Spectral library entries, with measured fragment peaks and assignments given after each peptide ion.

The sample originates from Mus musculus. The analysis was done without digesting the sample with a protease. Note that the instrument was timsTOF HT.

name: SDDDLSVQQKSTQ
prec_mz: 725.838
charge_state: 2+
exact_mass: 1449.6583
mzs: [203.079,292.138,299.137,318.096,387.118,397.207,427.229,433.113,433.122,445.727,450.159,463.248,463.258,463.265,464.255,485.076,485.114,518.210,519.769,528.194,546.206,559.774,566.793,573.309,574.288,591.310,593.272,594.284,622.286,625.809,633.234,634.793,635.293,641.343,643.806,644.297,652.289,656.350,674.323,680.738,682.322,685.038,700.324,701.365,702.354,706.361,707.823,714.245,716.825,718.318,719.369,719.385,723.364,732.297,733.313,741.392,792.403,818.442,844.333,870.441,888.457,905.469,989.527,1019.469]
intensities: [0.16,0.15,0.10,0.12,0.10,0.09,0.17,0.15,0.91,0.14,0.08,0.12,0.12,0.09,0.22,0.12,0.09,0.31,0.08,0.14,0.57,0.10,0.09,0.15,0.11,0.72,0.17,0.11,0.08,0.09,0.27,0.11,0.23,0.11,0.14,0.11,0.10,0.11,0.11,0.11,0.10,0.13,0.09,0.15,0.16,0.11,0.20,0.10,0.12,0.09,1.00,0.10,0.08,0.13,0.09,0.09,0.09,0.56,0.10,0.15,0.10,0.63,0.09,0.09]
annotation: [null,null,null,"b3",null,null,null,null,"b4",null,null,"y4",null,null,null,null,null,"a5",null,"b5-H2O","b5",null,null,"y5-H2O","y5-NH3","y5","b11-H2O 2+",null,null,null,"b6",null,null,null,"b12-H2O 2+","b12-NH3 2+",null,null,null,null,"y12 2+",null,null,"y6-H2O","y6-NH3",null,null,null,"parent-H2O 2+",null,"y6",null,null,"b7",null,null,null,"y7",null,null,"y8-NH3","y8",null,null]
Confidence in the match: 0.99

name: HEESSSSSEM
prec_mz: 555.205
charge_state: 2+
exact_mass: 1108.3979
mzs: [215.086,217.082,261.089,261.100,271.610,279.098,320.123,329.627,340.643,345.628,348.121,354.631,363.639,363.648,373.133,385.256,389.141,396.149,398.150,407.147,407.154,407.163,439.663,447.776,448.670,450.181,453.667,462.671,465.174,471.677,483.178,484.188,528.190,528.697,529.819,534.195,537.204,544.801,546.788,550.589,552.206,570.216,621.245,639.239,657.252,700.266,708.255,708.265,726.219,726.274,727.266,744.280,744.298,795.292,795.335,813.302,831.310,833.302,906.328,932.358,932.388,942.348,960.352,960.378]
intensities: [0.06,0.12,0.63,0.07,0.06,0.16,0.14,0.05,0.06,0.07,0.14,0.06,0.16,0.06,0.09,0.07,0.18,0.12,0.37,0.06,0.11,0.08,0.07,0.11,0.09,0.06,0.06,0.56,0.05,0.09,0.06,0.08,0.07,0.25,0.07,0.07,0.06,0.09,0.05,0.07,0.19,0.42,0.07,0.40,0.46,0.05,0.07,0.11,0.08,0.54,0.16,0.71,0.07,0.28,0.07,0.92,0.55,0.08,0.05,0.13,0.07,0.39,1.00,0.13]
annotation: [null,"int ES","y2-H2O",null,null,"y2","b6-H2O 2+",null,null,null,"y3-H2O",null,"b7-H2O 2+",null,null,null,null,"b3",null,null,"b8-H2O 2+",null,null,null,null,null,null,null,"b4-H2O","b9-H2O 2+","b4",null,null,null,null,null,null,null,null,null,"b5-H2O","b5",null,"b6-H2O","b6",null,null,null,null,"b7-H2O",null,"b7",null,null,null,"b8-H2O","b8",null,null,"a9",null,"b9-H2O","b9",null]
Confidence in the match: 0.99